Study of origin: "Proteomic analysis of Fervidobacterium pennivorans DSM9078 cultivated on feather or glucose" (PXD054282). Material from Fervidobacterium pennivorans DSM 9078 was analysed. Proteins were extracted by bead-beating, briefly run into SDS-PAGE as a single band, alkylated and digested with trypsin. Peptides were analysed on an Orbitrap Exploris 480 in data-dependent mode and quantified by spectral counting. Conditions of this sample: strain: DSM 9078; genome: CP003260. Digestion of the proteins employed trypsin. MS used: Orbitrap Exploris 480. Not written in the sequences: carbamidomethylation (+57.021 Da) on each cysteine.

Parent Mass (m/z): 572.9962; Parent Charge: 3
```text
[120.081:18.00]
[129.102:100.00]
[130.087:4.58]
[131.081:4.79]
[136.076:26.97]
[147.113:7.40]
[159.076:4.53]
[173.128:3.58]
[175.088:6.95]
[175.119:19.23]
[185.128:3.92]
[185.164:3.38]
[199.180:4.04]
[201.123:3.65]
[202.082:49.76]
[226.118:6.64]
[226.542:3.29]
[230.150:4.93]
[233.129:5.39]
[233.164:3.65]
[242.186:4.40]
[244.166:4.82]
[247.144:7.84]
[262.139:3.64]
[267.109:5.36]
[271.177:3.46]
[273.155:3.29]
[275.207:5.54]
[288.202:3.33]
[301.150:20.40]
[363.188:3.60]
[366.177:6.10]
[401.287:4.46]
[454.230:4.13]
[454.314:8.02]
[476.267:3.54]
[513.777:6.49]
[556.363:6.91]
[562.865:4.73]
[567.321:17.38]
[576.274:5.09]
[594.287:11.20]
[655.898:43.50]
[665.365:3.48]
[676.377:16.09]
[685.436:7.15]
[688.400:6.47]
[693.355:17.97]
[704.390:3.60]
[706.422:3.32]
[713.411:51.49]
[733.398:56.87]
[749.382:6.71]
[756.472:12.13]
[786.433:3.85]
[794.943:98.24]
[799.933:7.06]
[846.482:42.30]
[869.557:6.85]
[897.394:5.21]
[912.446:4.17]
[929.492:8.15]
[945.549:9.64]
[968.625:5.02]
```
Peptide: KYDGERVIAGNIILR
Probability correct: 99%
Elemental formula: C76H129N23O22
Theoretical neutral mass: 1715.9683 Da
Mass error: -0.9 ppm
Share of listed intensity explained: 37%
Bonds covered: 11 of 14
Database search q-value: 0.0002
Species: Fervidobacterium pennivorans
Neutral mass: 1715.967 Da
Ions assigned: y1 175.119, y2 288.202, y3 401.287, y6 685.436, y7 756.472, y8 869.557, y9 968.625, y10++ 562.865, y12++ 655.898, y13++ 713.411, y14++ 794.943, y2-NH3 271.177, y14-NH3++ 786.433, b6-H2O++ 366.177, precursor-NH3+++ 567.321, immonium Y 136.076
Further peaks fit a co-eluting peptide: SNVLGPQYLR (2+, m/z 573.82): b2 202.082, b3 301.150, y5 676.377, y6 733.398, y7 846.482, y8 945.549